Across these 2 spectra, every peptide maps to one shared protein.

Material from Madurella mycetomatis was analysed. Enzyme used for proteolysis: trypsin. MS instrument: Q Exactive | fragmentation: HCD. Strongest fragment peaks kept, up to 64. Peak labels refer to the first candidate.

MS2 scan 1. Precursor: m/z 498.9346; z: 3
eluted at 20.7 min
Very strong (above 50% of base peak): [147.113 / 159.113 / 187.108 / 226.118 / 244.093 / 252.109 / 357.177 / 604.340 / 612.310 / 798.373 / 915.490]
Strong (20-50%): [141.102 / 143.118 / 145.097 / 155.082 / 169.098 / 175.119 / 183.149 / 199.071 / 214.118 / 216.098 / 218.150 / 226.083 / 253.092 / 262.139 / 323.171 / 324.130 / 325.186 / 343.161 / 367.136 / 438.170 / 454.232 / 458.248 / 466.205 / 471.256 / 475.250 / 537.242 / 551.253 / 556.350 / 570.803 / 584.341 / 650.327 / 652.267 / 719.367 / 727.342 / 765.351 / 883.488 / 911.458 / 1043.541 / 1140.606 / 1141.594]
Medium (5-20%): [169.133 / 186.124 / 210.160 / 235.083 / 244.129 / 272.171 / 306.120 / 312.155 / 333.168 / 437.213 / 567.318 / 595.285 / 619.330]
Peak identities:
y1	147.113
y2	262.139
y4	475.250
y5	612.310
y6	727.342
y7	798.373
y8	911.458
b4	471.256
b5	584.341
b8	883.488
y2-H2O	244.129
y5-NH3	595.285
b2-H2O	210.160
b3-NH3	325.186
b4-NH3	454.232
b5-NH3	567.318
int ADH	324.130
int VNE	343.161
int NEI	357.177
int DHN	367.136
int LADH	437.213
int ADHN	438.170
int DHNV	466.205
Proposed peptide: KVNEILADHNVDK [99%]

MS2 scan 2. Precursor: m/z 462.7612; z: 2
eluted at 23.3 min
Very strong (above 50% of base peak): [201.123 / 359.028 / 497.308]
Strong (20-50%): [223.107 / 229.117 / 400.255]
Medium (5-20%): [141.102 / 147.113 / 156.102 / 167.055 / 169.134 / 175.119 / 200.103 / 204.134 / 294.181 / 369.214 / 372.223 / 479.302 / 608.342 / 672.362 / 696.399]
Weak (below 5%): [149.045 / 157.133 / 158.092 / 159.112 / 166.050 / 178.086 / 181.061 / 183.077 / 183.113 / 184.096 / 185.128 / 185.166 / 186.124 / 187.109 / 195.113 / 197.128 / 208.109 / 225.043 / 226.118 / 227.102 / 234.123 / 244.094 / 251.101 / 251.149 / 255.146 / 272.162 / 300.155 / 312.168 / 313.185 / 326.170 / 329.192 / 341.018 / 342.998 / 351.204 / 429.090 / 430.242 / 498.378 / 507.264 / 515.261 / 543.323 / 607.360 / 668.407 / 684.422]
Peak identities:
y1	147.113
y2	204.134
y4	400.255
y5	497.308
y6++	313.185
y7	696.399
b2	229.117
b3	300.155
y2-H2O	186.124
y2-NH3	187.109
y6-NH3	608.342
a2	201.123
a3	272.162
int IA-CO	157.133
int PV-CO	169.134
int IA	185.128
int PP	195.113
int PV	197.128
int AQ	200.103
int QP	226.118
int PPV	294.181
int PPVG	351.204
Proposed peptide: DIAQPPVGK [99%]

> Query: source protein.
2-oxoglutarate reductase (MMYC01_200719, A0A175WFT1).

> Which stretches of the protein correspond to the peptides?
DIAQPPVGK (6-14), KVNEILADHNVDK (414-426).

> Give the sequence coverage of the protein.
Covered: 22 of 472 residues = 5%.